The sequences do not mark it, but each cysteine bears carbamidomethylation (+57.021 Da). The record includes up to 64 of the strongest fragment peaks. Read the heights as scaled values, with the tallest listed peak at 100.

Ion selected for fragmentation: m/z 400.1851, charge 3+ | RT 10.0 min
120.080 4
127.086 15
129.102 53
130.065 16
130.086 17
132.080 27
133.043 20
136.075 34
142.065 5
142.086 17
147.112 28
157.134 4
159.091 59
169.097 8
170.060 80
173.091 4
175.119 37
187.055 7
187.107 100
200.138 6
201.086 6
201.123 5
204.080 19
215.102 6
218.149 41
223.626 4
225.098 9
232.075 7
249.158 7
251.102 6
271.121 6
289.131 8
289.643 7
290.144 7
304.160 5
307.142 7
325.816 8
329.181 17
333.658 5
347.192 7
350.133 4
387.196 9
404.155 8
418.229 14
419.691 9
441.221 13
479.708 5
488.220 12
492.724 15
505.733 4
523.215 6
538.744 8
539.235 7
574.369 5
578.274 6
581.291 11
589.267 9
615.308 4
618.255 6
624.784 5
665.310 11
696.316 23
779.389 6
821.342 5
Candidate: DVCKN[Deamidated]YAEAK
ID confidence: confident
Modified residues: deamidation on N5 | Molecular formula: C50H79N13O19S | Theoretical neutral mass: 1197.5336 Da | Error: -0.1 ppm | Matched intensity: 43% | Cleavages seen: 7 of 9 | Protein: Albumin (ALB, P02768) | Position in protein: 338-347 | Organism: Homo sapiens | Neutral mass: 1197.533 Da | Order not shown by the fragments: D1-V2, C3-K4
Identified fragments:
120.080 4 ?
127.086 15 ?
129.102 53 y1-H2O
130.065 16 ?
130.086 17 y1-NH3
132.080 27 ?
133.043 20 imm(C(cam))
136.075 34 imm(Y)
142.065 5 ?
142.086 17 ?
147.112 28 y1
157.134 4 ?
159.091 59 ?
169.097 8 ?
170.060 80 ?
173.091 4 ?
175.119 37 ?
187.055 7 ?
187.107 100 a2
200.138 6 y2-H2O
201.086 6 ?
201.123 5 y2-NH3
204.080 19 ?
215.102 6 b2
218.149 41 y2
223.626 4 ?
225.098 9 ?
232.075 7 ?
249.158 7 ?
251.102 6 ?
271.121 6 ?
289.131 8 ?
289.643 7 ?
290.144 7 ?
304.160 5 ?
307.142 7 ?
325.816 8 ?
329.181 17 y3-H2O
333.658 5 ?
347.192 7 y3
350.133 4 int N[Deamidated]YA
387.196 9 ?
404.155 8 ?
418.229 14 y4
419.691 9 ?
441.221 13 ?
479.708 5 ?
488.220 12 ?
492.724 15 y8 2+
505.733 4 ?
523.215 6 ?
538.744 8 ?
539.235 7 ?
574.369 5 ?
578.274 6 ?
581.291 11 y5
589.267 9 ?
615.308 4 ?
618.255 6 b5
624.784 5 ?
665.310 11 ?
696.316 23 y6
779.389 6 ?
821.342 5 ?

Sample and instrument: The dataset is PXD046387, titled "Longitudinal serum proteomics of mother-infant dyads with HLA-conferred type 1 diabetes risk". Sample origin: Homo sapiens. Experimental condition: material: serum; clinical group: HLA-conferred type 1 diabetes risk; time: time of delivery. enzyme=trypsin. The peptide ions were fragmented by HCD; the mass spectrometer was Q Exactive HF.